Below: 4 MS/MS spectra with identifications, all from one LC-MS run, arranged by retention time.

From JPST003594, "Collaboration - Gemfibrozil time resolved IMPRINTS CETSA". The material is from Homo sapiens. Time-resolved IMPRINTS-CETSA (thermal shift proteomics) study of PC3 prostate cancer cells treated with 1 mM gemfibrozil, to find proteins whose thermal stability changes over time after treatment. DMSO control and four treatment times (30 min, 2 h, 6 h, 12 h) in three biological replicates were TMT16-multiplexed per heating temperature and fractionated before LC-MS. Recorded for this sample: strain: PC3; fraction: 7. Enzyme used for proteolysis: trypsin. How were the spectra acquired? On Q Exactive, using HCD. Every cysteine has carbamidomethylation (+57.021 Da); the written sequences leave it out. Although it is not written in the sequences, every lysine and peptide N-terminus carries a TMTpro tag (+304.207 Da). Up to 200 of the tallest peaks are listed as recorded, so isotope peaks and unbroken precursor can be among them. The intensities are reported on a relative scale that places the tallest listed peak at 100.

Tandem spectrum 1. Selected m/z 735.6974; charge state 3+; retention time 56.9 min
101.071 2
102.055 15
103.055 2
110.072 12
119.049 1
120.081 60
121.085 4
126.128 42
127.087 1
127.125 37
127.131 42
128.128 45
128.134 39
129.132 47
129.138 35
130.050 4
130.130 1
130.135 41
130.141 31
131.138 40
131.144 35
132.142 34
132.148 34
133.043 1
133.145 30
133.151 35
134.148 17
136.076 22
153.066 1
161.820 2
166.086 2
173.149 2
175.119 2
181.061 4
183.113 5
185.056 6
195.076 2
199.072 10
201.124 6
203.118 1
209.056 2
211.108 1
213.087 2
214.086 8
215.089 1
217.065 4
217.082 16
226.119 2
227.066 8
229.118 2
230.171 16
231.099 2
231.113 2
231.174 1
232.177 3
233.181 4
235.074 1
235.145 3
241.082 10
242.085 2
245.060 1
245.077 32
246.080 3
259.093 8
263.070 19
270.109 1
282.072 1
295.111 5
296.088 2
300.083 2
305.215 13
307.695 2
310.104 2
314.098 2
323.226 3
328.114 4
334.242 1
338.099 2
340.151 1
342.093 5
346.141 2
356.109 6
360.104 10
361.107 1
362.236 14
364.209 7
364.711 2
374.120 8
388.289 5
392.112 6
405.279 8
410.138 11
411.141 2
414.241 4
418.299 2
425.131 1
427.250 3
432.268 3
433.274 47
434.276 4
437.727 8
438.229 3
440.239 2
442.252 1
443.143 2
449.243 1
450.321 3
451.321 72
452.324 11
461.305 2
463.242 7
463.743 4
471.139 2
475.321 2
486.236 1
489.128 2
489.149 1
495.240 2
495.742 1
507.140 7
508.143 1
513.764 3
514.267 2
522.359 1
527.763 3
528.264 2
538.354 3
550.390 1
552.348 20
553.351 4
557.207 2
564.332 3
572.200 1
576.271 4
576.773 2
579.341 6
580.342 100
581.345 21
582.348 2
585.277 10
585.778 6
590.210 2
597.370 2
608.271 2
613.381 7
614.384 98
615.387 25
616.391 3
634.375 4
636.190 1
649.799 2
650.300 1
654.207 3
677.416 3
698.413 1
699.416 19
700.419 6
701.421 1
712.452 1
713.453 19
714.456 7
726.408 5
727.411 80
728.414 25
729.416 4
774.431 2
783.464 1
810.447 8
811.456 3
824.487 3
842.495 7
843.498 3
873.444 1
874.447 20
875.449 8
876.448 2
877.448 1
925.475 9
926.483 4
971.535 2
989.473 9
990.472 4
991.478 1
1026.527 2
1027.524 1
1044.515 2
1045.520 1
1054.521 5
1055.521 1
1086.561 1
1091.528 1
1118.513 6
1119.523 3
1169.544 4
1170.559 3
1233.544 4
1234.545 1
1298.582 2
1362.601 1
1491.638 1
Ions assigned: 102.055 immonium E | 120.081 immonium F | 121.085 immonium F+i | 126.128 reporter ion | 127.125 reporter ion | 127.131 reporter ion | 128.128 reporter ion | 128.134 reporter ion | 129.132 reporter ion | 129.138 reporter ion | 130.130 reporter ion | 130.135 reporter ion | 130.141 reporter ion | 131.138 reporter ion | 131.144 reporter ion | 132.142 reporter ion | 132.148 reporter ion | 133.145 reporter ion | 133.151 reporter ion | 134.148 reporter ion | 136.076 immonium Y | 201.124 int. EV-CO | 211.108 int. EV-H2O | 217.082 int. DE-CO | 227.066 int. DE-H2O | 229.118 int. EV | 231.099 int. EE-CO | 235.074 int. M(ox)D-CO | 241.082 int. EE-H2O | 242.085 int. EE-H2O+i | 245.077 int. DE | 246.080 int. DE+i | 259.093 int. EE | 263.070 int. M(ox)D | 295.111 int. FM(ox) | 305.215 intact tag | 307.695 y2(2+) | 334.242 a1 | 342.093 int. DED-H2O | 356.109 int. EDE-H2O | 360.104 int. DED | 361.107 int. DED+i | 362.236 b1 | 374.120 int. EDE | 392.112 int. M(ox)DE | 405.279 a2 | 410.138 int. FM(ox)D | 411.141 int. FM(ox)D+i | 433.274 b2 | 434.276 b2+i | 451.321 y1 | 452.324 y1+i | 489.149 int. DEDE | 507.140 int. M(ox)DED | 508.143 int. M(ox)DED+i | 552.348 a3 | 553.351 a3+i | 557.207 int. FFM(ox)D | 580.342 b3 | 581.345 b3+i | 582.348 b3+2i | 614.384 y2 | 615.387 y2+i | 616.391 y2+2i | 699.416 a4 | 700.419 a4+i | 701.421 a4+2i | 713.453 y3 | 714.456 y3+i | 727.411 b4 | 728.414 b4+i | 729.416 b4+2i | 810.447 b5-CH4SO | 811.456 b5-CH4SO+i | 824.487 y4-H2O | 842.495 y4 | 843.498 y4+i | 874.447 b5 | 875.449 b5+i | 876.448 b5+2i | 877.448 b5+3i | 925.475 b6-CH4SO | 926.483 b6-CH4SO+i | 971.535 y5 | 989.473 b6 | 990.472 b6+i | 991.478 b6+2i | 1054.521 b7-CH4SO | 1055.521 b7-CH4SO+i | 1086.561 y6 | 1118.513 b7 | 1119.523 b7+i | 1169.544 b8-CH4SO | 1233.544 b8 | 1234.545 b8+i | 1298.582 b9-CH4SO | 1491.638 b10
Proposed peptides:
1. GAFFM(ox)DEDEEVYK at M+1	confident

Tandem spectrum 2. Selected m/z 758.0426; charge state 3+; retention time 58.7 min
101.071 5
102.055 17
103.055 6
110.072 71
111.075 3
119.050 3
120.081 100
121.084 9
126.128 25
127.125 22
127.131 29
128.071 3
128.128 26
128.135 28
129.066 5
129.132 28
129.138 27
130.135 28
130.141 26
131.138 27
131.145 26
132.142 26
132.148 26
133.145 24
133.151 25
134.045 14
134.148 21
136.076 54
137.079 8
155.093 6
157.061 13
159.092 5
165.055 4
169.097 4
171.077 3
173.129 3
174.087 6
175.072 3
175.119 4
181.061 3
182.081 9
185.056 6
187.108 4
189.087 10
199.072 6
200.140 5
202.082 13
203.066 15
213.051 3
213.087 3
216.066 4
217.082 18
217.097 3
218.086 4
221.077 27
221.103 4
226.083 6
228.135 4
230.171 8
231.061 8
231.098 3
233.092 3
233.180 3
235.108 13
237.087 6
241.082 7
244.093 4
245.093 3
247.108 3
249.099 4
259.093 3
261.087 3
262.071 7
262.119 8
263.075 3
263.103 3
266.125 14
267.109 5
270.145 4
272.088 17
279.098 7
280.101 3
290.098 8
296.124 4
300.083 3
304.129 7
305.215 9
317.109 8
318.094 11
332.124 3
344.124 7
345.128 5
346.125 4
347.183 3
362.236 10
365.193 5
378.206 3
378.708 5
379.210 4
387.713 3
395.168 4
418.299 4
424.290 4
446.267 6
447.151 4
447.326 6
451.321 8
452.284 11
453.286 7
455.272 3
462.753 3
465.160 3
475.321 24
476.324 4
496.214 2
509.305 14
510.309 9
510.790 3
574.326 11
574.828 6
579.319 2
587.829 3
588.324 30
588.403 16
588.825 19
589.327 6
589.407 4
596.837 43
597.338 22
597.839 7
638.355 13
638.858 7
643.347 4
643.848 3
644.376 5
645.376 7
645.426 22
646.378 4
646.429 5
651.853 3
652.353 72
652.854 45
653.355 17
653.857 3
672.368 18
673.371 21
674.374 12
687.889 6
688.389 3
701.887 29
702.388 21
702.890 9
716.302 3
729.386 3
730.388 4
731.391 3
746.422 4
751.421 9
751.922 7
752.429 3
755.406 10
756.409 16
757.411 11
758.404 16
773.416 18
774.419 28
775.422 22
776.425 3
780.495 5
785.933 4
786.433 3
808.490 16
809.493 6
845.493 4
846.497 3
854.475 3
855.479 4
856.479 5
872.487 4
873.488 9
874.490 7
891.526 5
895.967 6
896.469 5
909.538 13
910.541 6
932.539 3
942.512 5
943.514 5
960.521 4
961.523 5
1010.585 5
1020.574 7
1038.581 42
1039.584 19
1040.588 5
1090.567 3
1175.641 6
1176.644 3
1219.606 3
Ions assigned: 101.071 immonium Q | 102.055 immonium E | 110.072 immonium H | 111.075 immonium H+i | 120.081 immonium F | 121.084 immonium F+i | 126.128 reporter ion | 127.125 reporter ion | 127.131 reporter ion | 128.128 reporter ion | 128.135 reporter ion | 129.132 reporter ion | 129.138 reporter ion | 130.135 reporter ion | 130.141 reporter ion | 131.138 reporter ion | 131.145 reporter ion | 132.142 reporter ion | 132.148 reporter ion | 133.145 reporter ion | 133.151 reporter ion | 134.148 reporter ion | 136.076 immonium Y | 137.079 immonium Y+i | 157.061 int. SS-H2O | 169.097 int. VS-H2O | 174.087 int. NS-CO | 175.072 int. SS | 187.108 int. VS | 200.140 int. QV-CO | 202.082 int. NS | 203.066 y2-H2O | 213.087 int. TE-H2O | 221.077 y2 | 228.135 int. QV | 231.098 int. TE | 235.108 int. DF-CO | 249.099 int. EH-H2O | 262.119 int. FN | 263.103 int. DF | 266.125 int. HQ | 267.109 int. EH | 272.088 int. SSD-H2O | 290.098 int. SSD | 305.215 intact tag | 317.109 y3-H2O | 318.094 y3-NH3 | 362.236 b1 | 365.193 int. HQV | 395.168 int. EHQ | 447.326 a2 | 465.160 y4-NH3 | 475.321 b2 | 476.324 b2+i | 496.214 int. TEHQ | 579.319 b8-H2O(2+) | 588.324 b8(2+) | 588.403 b3 | 588.825 b8(2+)+i | 589.327 b8(2+)+2i | 589.407 b3+i | 643.347 b9-H2O(2+) | 643.848 b9-H2O(2+)+i | 645.426 b4 | 646.429 b4+i | 652.353 b9(2+) | 652.854 b9(2+)+i | 653.355 b9(2+)+2i | 653.857 b9(2+)+3i | 701.887 b10(2+) | 702.388 b10(2+)+i | 702.890 b10(2+)+2i | 751.421 b11(2+) | 751.922 b11(2+)+i | 752.429 b11(2+)+2i | 780.495 a5 | 785.933 b12-H2O(2+) | 786.433 b12-H2O(2+)+i | 808.490 b5 | 809.493 b5+i | 891.526 b6-H2O | 895.967 b14(2+) | 896.469 b14(2+)+i | 909.538 b6 | 910.541 b6+i | 1010.585 a7 | 1020.574 b7-H2O | 1038.581 b7 | 1039.584 b7+i | 1040.588 b7+2i | 1175.641 b8 | 1176.644 b8+i
Proposed peptides:
1. GILGYTEHQVVSSDFNSD	confident

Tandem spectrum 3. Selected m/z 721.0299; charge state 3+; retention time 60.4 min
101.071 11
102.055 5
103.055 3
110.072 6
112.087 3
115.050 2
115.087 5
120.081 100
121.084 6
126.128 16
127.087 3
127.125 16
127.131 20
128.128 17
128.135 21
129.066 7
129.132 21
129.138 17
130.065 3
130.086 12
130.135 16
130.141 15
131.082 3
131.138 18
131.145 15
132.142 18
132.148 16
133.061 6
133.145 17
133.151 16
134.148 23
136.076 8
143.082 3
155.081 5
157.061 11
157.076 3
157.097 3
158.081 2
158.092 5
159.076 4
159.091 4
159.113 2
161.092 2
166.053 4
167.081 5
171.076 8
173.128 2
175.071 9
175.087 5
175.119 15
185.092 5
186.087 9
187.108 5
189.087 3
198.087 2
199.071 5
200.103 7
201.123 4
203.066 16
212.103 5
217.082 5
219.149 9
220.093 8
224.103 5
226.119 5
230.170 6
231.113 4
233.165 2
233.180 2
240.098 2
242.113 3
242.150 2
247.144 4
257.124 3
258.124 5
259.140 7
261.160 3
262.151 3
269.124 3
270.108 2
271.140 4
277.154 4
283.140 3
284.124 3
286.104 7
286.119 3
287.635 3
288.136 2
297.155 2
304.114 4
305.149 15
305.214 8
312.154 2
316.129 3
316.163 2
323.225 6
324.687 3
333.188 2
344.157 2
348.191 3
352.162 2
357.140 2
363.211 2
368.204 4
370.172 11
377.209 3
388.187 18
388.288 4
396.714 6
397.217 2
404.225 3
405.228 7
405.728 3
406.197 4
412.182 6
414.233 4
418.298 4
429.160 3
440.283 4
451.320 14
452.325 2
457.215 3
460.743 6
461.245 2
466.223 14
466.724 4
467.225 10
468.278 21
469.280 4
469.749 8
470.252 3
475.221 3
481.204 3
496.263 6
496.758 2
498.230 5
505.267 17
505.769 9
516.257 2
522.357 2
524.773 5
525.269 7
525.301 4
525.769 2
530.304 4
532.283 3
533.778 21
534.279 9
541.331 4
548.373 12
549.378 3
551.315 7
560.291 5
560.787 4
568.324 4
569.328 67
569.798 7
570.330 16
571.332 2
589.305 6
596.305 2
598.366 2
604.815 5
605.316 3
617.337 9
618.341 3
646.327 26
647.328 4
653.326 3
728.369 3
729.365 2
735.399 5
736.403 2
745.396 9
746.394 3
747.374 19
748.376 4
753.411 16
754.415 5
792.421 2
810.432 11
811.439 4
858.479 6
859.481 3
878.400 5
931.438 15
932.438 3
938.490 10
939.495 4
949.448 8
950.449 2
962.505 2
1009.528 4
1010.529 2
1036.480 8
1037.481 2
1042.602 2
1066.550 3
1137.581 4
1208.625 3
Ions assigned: 101.071 immonium Q | 102.055 immonium E | 115.050 y1-H2O | 120.081 immonium F | 121.084 immonium F+i | 126.128 reporter ion | 127.125 reporter ion | 127.131 reporter ion | 128.128 reporter ion | 128.135 reporter ion | 129.132 reporter ion | 129.138 reporter ion | 130.135 reporter ion | 130.141 reporter ion | 131.138 reporter ion | 131.145 reporter ion | 132.142 reporter ion | 132.148 reporter ion | 133.145 reporter ion | 133.151 reporter ion | 134.148 reporter ion | 136.076 immonium Y | 200.103 int. AGA | 203.066 y2-NH3 | 220.093 y2 | 224.103 int. PSG-H2O | 242.113 int. PSG | 257.124 int. GQA | 271.140 int. AGAA | 286.104 int. SES-H2O | 304.114 int. SES | 305.214 intact tag | 344.157 int. SGQA | 348.191 int. SLF | 370.172 int. PSGQ | 440.283 a1 | 468.278 b1 | 469.280 b1+i | 498.230 int. PSGQAG | 541.331 a2 | 551.315 b2-H2O | 569.328 b2 | 570.330 b2+i | 571.332 b2+2i | 735.399 b4-H2O | 736.403 b4-H2O+i | 753.411 b4 | 754.415 b4+i | 792.421 b5-H2O | 810.432 b5 | 811.439 b5+i | 938.490 b6 | 939.495 b6+i | 1009.528 b7 | 1010.529 b7+i | 1066.550 b8 | 1137.581 b9 | 1208.625 b10
Proposed peptides:
1. YTPSGQAGAAASESLFVSN	confident

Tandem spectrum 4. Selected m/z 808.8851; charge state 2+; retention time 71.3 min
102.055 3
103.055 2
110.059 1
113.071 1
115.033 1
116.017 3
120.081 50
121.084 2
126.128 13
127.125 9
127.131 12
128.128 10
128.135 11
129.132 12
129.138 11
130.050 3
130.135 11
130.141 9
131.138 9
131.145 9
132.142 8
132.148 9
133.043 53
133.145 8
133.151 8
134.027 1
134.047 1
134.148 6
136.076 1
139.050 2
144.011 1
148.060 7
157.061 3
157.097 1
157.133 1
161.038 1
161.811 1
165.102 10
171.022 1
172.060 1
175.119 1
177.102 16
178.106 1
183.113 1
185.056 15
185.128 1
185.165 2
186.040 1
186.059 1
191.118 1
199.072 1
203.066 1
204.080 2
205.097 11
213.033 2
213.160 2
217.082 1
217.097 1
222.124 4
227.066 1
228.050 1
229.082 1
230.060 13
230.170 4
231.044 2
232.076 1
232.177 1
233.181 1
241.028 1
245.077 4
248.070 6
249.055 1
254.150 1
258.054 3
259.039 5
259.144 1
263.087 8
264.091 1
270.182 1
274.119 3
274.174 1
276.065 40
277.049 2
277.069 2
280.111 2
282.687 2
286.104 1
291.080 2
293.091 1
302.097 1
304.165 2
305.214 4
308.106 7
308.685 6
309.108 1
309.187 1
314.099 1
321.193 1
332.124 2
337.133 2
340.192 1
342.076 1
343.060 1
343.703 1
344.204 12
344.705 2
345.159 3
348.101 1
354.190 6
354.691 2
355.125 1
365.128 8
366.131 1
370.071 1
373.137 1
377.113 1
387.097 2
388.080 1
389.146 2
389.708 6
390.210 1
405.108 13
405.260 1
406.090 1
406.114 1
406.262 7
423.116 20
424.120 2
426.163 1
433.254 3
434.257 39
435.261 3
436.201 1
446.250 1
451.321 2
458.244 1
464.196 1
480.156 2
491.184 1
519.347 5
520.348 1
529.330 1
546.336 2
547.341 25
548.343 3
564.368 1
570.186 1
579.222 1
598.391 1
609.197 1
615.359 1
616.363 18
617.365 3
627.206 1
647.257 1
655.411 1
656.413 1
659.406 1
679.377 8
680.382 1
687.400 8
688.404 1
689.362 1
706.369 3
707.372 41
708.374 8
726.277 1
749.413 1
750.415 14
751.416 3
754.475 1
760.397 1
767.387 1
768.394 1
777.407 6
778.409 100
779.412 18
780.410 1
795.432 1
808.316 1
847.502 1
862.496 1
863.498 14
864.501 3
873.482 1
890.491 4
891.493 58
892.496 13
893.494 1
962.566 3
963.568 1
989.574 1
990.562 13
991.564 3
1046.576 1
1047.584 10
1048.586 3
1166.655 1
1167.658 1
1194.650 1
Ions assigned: 102.055 immonium E | 120.081 immonium F | 121.084 immonium F+i | 126.128 reporter ion | 127.125 reporter ion | 127.131 reporter ion | 128.128 reporter ion | 128.135 reporter ion | 129.132 reporter ion | 129.138 reporter ion | 130.050 y1-H2O | 130.135 reporter ion | 130.141 reporter ion | 131.138 reporter ion | 131.145 reporter ion | 132.142 reporter ion | 132.148 reporter ion | 133.043 immonium C(cam) | 133.145 reporter ion | 133.151 reporter ion | 134.148 reporter ion | 148.060 y1 | 157.097 int. VG | 157.133 int. AL-CO | 177.102 int. GF-CO | 178.106 int. GF-CO+i | 185.128 int. AL | 185.165 int. LV-CO | 204.080 int. CA-CO | 205.097 int. GF | 213.160 int. LV | 232.076 int. CA | 245.077 y2-H2O | 248.070 int. CD-CO | 263.087 y2 | 264.091 y2+i | 270.182 int. LVG | 276.065 int. CD | 277.069 int. CD+i | 280.111 int. FC-CO | 304.165 int. VGF | 305.214 intact tag | 308.106 int. FC | 309.108 int. FC+i | 345.159 int. ICA | 365.128 int. GFC | 366.131 int. GFC+i | 405.108 y3-H2O | 406.114 y3-H2O+i | 406.262 a1 | 423.116 y3 | 424.120 y3+i | 434.257 b1 | 435.261 b1+i | 458.244 int. ICAL | 464.196 int. VGFC | 480.156 int. GFCD | 519.347 a2 | 520.348 a2+i | 529.330 b2-H2O | 547.341 b2 | 548.343 b2+i | 570.186 y4 | 609.197 y5-H2O | 627.206 y5 | 679.377 a3 | 680.382 a3+i | 689.362 b3-H2O | 707.372 b3 | 708.374 b3+i | 726.277 y6 | 750.415 a4 | 751.416 a4+i | 760.397 b4-H2O | 778.409 b4 | 779.412 b4+i | 780.410 b4+2i | 863.498 a5 | 864.501 a5+i | 873.482 b5-H2O | 891.493 b5 | 892.496 b5+i | 893.494 b5+2i | 962.566 a6 | 963.568 a6+i | 990.562 b6 | 991.564 b6+i | 1047.584 b7 | 1048.586 b7+i | 1166.655 a8 | 1167.658 a8+i | 1194.650 b8
Proposed peptides:
1. EICALVGFCDE	confident